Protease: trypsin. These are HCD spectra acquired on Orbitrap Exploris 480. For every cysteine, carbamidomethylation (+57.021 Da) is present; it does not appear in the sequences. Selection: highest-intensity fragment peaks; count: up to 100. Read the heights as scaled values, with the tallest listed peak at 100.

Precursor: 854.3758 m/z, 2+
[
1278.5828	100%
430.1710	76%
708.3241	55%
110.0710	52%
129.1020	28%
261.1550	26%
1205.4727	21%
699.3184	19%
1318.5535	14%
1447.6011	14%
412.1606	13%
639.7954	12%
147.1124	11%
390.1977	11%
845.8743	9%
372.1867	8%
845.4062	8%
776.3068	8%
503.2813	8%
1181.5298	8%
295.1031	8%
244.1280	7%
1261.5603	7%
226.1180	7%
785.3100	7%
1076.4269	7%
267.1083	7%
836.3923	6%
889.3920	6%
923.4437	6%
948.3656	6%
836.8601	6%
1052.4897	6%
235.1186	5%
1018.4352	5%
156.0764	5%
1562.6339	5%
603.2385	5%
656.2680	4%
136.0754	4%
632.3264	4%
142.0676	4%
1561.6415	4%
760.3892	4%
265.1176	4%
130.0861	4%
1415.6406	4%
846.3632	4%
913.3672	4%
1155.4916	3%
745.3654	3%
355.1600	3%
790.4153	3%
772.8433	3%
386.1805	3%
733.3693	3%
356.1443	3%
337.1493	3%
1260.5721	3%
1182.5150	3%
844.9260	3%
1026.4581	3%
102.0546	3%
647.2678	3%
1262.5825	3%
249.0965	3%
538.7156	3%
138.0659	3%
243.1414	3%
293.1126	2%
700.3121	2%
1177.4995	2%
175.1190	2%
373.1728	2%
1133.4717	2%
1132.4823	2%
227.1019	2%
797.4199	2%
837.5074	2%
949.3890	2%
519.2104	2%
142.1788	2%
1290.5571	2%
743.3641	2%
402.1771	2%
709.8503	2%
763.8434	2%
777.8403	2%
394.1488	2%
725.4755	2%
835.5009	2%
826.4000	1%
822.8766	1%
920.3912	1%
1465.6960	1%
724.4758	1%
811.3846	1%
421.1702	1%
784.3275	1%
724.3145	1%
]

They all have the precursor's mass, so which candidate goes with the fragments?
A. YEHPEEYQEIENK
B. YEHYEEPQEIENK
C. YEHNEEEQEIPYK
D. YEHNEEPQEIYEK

It's A: YEHPEEYQEIENK.

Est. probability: 0.99
Peak labels:
| m/z | ion |
|---|---|
| 102.0546 | immonium E |
| 110.0710 | immonium H |
| 129.1020 | y1-H2O |
| 130.0861 | y1-NH3 |
| 136.0754 | immonium Y |
| 147.1124 | y1 |
| 227.1019 | PE internal |
| 235.1186 | HP internal |
| 244.1280 | y2-NH3 |
| 249.0965 | EH-H2O internal |
| 261.1550 | y2 |
| 265.1176 | a2 |
| 267.1083 | EH internal |
| 293.1126 | b2 |
| 356.1443 | PEE internal |
| 372.1867 | y3-H2O |
| 373.1728 | y3-NH3 |
| 390.1977 | y3 |
| 402.1771 | a3 |
| 412.1606 | b3-H2O |
| 421.1702 | EYQ internal |
| 430.1710 | b3 |
| 503.2813 | y4 |
| 519.2104 | PEEY internal |
| 538.7156 | b8 2+ |
| 603.2385 | b9 2+ |
| 632.3264 | y5 |
| 639.7954 | y10 2+ |
| 647.2678 | PEEYQ internal |
| 656.2680 | b5 |
| 699.3184 | y11-H2O 2+ |
| 708.3241 | y11 2+ |
| 760.3892 | y6 |
| 763.8434 | y12-H2O 2+ |
| 772.8433 | y12 2+ |
| 776.3068 | PEEYQE internal |
| 785.3100 | b6 |
| 923.4437 | y7 |
| 948.3656 | b7 |
| 1052.4897 | y8 |
| 1076.4269 | b8 |
| 1181.5298 | y9 |
| 1205.4727 | b9 |
| 1260.5721 | y10-H2O |
| 1261.5603 | y10-NH3 |
| 1278.5828 | y10 |
| 1290.5571 | a10 |
| 1318.5535 | b10 |
| 1415.6406 | y11 |
| 1447.6011 | b11 |
| 1561.6415 | b12 |
| 1562.6339 | b12 isotope |